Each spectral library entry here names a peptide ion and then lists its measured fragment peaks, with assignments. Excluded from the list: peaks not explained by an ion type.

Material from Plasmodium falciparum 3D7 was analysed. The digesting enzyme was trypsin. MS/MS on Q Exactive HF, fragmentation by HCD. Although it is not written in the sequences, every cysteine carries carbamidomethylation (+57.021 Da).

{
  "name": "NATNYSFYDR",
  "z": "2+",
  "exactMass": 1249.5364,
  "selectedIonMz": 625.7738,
  "mass_to_charge": [87.056,88.040,112.087,120.081,136.076,155.082,158.092,169.061,173.092,175.119,186.087,198.087,216.097,235.107,250.120,269.124,273.118,278.114,287.135,290.146,436.183,453.211,482.706,600.275,687.310,850.371,947.389,964.415,1048.437,1065.460],
  "ab": [25,26,11,23,77,5,91,13,7,100,53,7,20,5,7,17,12,9,11,10,13,19,5,32,67,47,15,45,8,43],
  "label": ["a1","D immonium","R-NH3 immonium","F immonium","Y immonium","int(AT-H2O)","a2","b2-NH3","int(AT)","y1","b2","int(TN-H2O)","int(TN)","int(SF)","int(NY-CO)","b3-H2O","y2-NH3","int(NY)","b3","y2","y3-NH3","y3","y7++","y4","y5","y6","y7-NH3","y7","y8-NH3","y8"]
}
Est. probability: 0.99